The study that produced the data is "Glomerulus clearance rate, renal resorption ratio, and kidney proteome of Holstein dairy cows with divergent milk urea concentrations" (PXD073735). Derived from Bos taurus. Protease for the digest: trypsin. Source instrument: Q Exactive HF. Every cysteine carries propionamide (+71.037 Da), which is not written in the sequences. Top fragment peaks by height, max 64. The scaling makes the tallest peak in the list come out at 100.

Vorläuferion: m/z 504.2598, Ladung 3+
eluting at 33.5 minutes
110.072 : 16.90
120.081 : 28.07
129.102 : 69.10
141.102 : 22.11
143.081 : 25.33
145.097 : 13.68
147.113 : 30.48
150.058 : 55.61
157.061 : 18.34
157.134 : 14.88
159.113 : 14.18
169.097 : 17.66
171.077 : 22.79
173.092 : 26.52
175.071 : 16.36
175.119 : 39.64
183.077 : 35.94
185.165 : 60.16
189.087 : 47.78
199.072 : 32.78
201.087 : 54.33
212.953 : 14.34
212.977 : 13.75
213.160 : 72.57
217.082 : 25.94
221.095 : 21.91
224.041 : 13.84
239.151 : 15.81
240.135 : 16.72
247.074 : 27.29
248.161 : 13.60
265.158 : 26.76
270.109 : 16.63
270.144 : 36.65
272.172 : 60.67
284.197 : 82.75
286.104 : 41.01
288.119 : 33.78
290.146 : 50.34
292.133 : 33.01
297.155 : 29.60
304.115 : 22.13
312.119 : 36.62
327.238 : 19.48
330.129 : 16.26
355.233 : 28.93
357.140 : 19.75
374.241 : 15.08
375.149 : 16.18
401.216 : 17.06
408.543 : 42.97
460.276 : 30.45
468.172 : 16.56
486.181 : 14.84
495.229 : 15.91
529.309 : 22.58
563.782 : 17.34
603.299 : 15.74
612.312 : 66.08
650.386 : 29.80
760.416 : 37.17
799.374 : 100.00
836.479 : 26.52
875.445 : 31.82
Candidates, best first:
1. TSVPAQKPWDEPR (firm, 99%)
PTMs: none
Error: -0.0 ppm
Source protein: Pitrilysin metalloproteinase 1 (PITRM1, F1MFA3)
Position in protein: 293-305
Species: Bos taurus
Fragment annotation:
| m/z | ion |
|---|---|
| 175.119 | y1 |
| 272.172 | y2 |
| 401.216 | y3 |
| 799.374 | y6 |
| 563.782 | y9++ |
| 612.312 | y10++ |
| 408.543 | y10+++ |
| 189.087 | b2 |
| 171.077 | b2-H2O |
| 270.144 | b3-H2O |
| 297.155 | internal-PAQ |